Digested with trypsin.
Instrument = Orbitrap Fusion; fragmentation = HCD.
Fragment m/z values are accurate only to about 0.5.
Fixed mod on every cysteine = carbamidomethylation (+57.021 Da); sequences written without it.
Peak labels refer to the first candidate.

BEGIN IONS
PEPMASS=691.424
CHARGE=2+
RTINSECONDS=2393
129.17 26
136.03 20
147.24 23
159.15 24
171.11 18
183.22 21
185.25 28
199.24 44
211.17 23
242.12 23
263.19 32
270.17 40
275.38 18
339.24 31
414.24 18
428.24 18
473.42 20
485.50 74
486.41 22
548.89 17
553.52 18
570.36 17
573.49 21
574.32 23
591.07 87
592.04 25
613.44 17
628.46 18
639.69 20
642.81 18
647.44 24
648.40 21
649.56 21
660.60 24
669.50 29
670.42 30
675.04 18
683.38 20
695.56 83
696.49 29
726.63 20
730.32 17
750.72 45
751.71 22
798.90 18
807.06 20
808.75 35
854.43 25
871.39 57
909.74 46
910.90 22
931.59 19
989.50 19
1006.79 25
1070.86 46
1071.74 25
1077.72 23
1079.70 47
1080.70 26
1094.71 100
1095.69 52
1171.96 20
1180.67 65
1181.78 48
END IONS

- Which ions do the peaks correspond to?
  m/z 147.24: y1 +K
m/z 275.38: y2 +K
m/z 485.50: y4 +PL
m/z 695.56: y6 +PI
m/z 808.75: y7 +L
m/z 909.74: y8 +T
m/z 1094.71: y10 +GQ
m/z 473.42: b5
m/z 574.32: b6 +T
m/z 129.17: y1-H2O
m/z 1077.72: y10-NH3
m/z 171.11: b2-H2O
m/z 270.17: b3-H2O
m/z 669.50: b7-H2O
m/z 670.42: b7-NH3
m/z 486.41: y4+i
m/z 696.49: y6+i
m/z 910.90: y8+i
m/z 1095.69: y10+i

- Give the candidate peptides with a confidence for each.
  STVGQTLPIPLKK, high

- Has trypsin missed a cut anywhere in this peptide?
  The chain stayed uncut after K12, which makes 1.